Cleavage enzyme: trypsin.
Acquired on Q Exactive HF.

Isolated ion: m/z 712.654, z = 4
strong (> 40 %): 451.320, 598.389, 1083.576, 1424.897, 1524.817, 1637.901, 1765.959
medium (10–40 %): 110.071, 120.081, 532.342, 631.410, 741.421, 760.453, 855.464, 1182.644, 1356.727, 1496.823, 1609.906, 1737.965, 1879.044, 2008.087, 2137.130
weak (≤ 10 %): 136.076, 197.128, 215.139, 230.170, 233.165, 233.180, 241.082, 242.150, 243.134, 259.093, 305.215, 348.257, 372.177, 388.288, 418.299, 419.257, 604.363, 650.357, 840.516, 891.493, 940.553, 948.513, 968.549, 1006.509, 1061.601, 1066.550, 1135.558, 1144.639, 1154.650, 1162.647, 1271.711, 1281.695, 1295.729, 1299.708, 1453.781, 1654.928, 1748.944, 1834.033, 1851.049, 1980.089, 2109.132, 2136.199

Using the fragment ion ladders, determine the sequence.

Since the precursor at m/z 712.654 has charge 4+, its neutral mass is 2846.587 Da.

Beginning at water plus a proton (19.018), read the y ions from the C-terminus:
y1 451.320: +432.302 = K(+304.21)
y2 598.389: +147.069 = F
y4 840.516: +242.127 = a gap consistent with E + L/I
Subtracting the last y ion from MH+: 2007.08 = a gap that this step does not resolve

b series, N-terminal end first, starting from the mass of a proton (1.007):
b1 419.257: +418.250 = N with the terminal +304.21
b2 532.342: +113.085 = L/I
b3 631.410: +99.068 = V
b4 760.453: +129.043 = E
b5 891.493: +131.040 = M
b6 948.513: +57.020 = G
b7 1061.601: +113.088 = L/I
b8 1162.647: +101.046 = T
b9 1299.708: +137.061 = H
b10 1356.727: +57.019 = G
b11 1453.781: +97.054 = P
b12 1524.817: +71.036 = A
b13 1637.901: +113.084 = L/I
b14 1765.959: +128.058 = Q
b15 1879.044: +113.085 = L/I
b16 2008.087: +129.043 = E
b17 2137.130: +129.043 = E
Difference between MH+ less water and the last b ion: 692.45 = a gap that this step does not resolve

b 2137.130 plus y 598.389 differs from the neutral mass plus two protons by 113.08 = L/I

Sequence matched: [+304.2071]-NLVEMGITHGPAIQIEELFK[+304.2071] (theoretical mass 2846.586 Da). Telling L from I takes more than these masses.

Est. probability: 0.99
Identified fragments: 110.071 = Imm-H, 120.081 = Imm-F, 197.128 = IT-H2O internal, 215.139 = IT internal, 241.082 = EE-H2O internal, 242.150 = IQ internal, 243.134 = IE internal, 259.093 = EE internal, 305.215 = whole tag, 372.177 = IEE internal, 419.257 = b1, 451.320 = y1, 532.342 = b2, 598.389 = y2, 631.410 = b3, 650.357 = b9++, 760.453 = b4, 840.516 = y4, 891.493 = b5, 948.513 = b6, 1061.601 = b7, 1144.639 = b8-H2O, 1162.647 = b8, 1271.711 = a9, 1281.695 = b9-H2O, 1299.708 = b9, 1356.727 = b10, 1453.781 = b11, 1496.823 = a12, 1524.817 = b12, 1609.906 = a13, 1637.901 = b13, 1737.965 = a14, 1748.944 = b14-NH3, 1765.959 = b14, 1851.049 = a15, 1879.044 = b15, 1980.089 = a16, 2008.087 = b16, 2109.132 = a17, 2137.130 = b17